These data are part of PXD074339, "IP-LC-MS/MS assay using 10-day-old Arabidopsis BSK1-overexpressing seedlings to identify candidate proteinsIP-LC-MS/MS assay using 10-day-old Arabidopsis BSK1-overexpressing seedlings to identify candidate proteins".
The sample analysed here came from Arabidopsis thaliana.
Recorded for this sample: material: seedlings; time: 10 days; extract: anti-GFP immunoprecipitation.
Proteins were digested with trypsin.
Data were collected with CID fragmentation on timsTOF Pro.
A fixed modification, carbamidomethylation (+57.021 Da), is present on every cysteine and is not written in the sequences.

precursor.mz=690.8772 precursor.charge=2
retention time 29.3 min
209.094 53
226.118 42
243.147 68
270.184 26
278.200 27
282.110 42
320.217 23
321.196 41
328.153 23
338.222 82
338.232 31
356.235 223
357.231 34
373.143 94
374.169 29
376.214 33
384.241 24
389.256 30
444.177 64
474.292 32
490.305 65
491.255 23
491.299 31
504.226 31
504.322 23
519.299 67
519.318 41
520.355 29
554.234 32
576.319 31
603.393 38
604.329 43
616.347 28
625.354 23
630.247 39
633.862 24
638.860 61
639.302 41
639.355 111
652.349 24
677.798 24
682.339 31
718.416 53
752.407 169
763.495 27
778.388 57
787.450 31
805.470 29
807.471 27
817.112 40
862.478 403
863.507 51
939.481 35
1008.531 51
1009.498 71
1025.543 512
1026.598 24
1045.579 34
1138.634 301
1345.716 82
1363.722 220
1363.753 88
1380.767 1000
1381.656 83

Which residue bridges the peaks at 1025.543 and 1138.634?
With a residue mass of 113.084, leucine or isoleucine (L/I) matches the gap of 113.091.

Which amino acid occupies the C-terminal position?
Arginine, R.

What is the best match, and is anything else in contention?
{"NKIYGSDITTLR": "99%"}

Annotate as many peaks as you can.
226.118,b2-NH3
243.147,b2
338.222,b3-H2O
356.235,b3
389.256,y3
490.305,y4
519.299,b4
576.319,b5
603.393,y5
625.354,y11-NH3 2+
633.862,y11 2+
718.416,y6
778.388,b7
787.450,y7-H2O
862.478,y8
1008.531,y9-NH3
1025.543,y9
1138.634,y10
1380.767,precursor

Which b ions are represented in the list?
b2, b3, b4, b5 and b7.

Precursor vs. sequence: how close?
The expected m/z is 690.8777, making the error -0.7 ppm.

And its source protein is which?
Alpha-xylosidase 1 (XYL1, Q9S7Y7), residues 58 to 69 (other genes whose proteins hold it: 1).

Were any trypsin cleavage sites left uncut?
1, on the C-terminal side of K2.